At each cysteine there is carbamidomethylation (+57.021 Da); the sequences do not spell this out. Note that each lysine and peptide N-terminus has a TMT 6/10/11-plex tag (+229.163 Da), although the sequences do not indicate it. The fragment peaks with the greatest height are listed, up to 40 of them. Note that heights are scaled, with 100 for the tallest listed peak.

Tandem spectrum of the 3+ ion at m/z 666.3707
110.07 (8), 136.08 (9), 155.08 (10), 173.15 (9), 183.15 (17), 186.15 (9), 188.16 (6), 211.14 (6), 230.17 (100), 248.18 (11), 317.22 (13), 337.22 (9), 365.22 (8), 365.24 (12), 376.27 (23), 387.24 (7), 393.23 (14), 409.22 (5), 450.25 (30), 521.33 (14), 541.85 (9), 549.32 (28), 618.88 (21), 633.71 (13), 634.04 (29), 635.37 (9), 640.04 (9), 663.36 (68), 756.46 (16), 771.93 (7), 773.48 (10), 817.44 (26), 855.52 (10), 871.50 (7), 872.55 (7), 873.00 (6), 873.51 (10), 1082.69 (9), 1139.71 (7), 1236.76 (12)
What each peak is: y1 +K (376.27), y3++ +TR (317.22), b1 +Y (393.23), b2 +G (450.25), b3 +V (549.32), b4 +N (663.36), b6 +PG (817.44), y5-H3PO4 (773.48), y5-H3PO4++ (387.24), y6-H3PO4 (872.55), y8-H3PO4 (1082.69), y8-H3PO4++ (541.85), y9-H3PO4 (1139.71), y10-H3PO4 (1236.76), y10-H3PO4++ (618.88), a1 (365.24), a3 (521.33), a4 (635.37), parent-H3PO4+++ (633.71), int PG (155.08), int PI-CO (183.15), int PI (211.14), int PGPI (365.22), imm Y (136.08), cleaved tag (230.17), parent-H3PO4+++ 13C (634.04)
Leading candidate: YGVNPGPIVGT[+79.9663]TRK, probability 0.80 or YGVNPGPIVGTT[+79.9663]RK, probability 0.20
Localization is not certain.
Protein's organism: Homo sapiens; Measured neutral mass: 1996.090 Da

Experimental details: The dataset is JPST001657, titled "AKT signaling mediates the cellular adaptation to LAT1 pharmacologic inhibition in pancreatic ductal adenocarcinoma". The sample is from Homo sapiens. For digestion, trypsin was used. Instrument | Q Exactive.